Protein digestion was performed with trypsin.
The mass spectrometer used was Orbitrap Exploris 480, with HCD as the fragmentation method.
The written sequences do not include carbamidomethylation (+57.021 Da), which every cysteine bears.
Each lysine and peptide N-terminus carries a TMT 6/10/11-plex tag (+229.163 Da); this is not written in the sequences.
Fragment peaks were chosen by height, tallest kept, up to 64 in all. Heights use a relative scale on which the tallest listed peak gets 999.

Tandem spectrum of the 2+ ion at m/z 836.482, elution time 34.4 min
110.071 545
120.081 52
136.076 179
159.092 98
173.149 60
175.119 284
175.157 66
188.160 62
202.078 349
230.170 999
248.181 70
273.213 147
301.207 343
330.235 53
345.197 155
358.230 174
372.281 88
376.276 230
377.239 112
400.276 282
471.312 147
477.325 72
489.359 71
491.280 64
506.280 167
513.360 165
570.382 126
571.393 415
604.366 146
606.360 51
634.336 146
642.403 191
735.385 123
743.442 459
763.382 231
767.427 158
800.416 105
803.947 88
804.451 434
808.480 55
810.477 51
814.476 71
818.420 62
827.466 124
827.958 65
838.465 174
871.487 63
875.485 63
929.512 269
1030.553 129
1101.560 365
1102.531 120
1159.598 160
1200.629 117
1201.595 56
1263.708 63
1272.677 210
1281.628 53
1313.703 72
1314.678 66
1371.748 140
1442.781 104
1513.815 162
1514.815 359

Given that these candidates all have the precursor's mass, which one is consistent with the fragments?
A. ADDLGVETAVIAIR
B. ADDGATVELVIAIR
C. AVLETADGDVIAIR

Answer: C

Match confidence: 90%
Annotated peaks:
175.119	y1
230.170	intact tag
273.213	a1
301.207	b1
372.281	a2
400.276	b2
513.360	b3
571.393	y5
642.403	b4
827.466	parent-H2O²⁺
827.958	parent-NH3²⁺
929.512	b7
1030.553	y10
1101.560	b9
1159.598	y11
1200.629	b10
1272.677	y12
1371.748	y13